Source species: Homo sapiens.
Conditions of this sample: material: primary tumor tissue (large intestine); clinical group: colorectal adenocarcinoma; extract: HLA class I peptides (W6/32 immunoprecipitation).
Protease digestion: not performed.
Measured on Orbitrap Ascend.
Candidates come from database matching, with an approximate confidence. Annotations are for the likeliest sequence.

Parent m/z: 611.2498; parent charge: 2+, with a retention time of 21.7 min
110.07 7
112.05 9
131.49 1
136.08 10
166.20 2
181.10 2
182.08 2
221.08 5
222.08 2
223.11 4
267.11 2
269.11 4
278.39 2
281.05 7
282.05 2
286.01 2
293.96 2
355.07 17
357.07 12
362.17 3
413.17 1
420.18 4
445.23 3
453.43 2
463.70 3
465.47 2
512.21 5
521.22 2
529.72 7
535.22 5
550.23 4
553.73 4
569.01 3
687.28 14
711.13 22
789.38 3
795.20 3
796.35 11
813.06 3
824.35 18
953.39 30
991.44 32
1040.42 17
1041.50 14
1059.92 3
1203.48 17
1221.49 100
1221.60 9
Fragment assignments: y1 (182.08), y2 (269.11), y4 (535.22), y7 (991.44), y8^2+ (553.73), b4 (550.23), b5 (687.28), b6 (824.35), b7 (953.39), b8 (1040.42), a6 (796.35), parent (1221.49), immonium H (110.07), immonium Y (136.08)
Possible sequences:
* DDYRHHESY, 99%
Chemical formula: C52H68N16O19
Share of listed intensity explained: 59%
Cleavages seen: 7 of 8
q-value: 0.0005
From protein: Coiled-coil domain-containing protein 80 (CCDC80, Q76M96)
Location: 936-944
Organism: Homo sapiens
Order not fixed by the main ion series: Y3-R4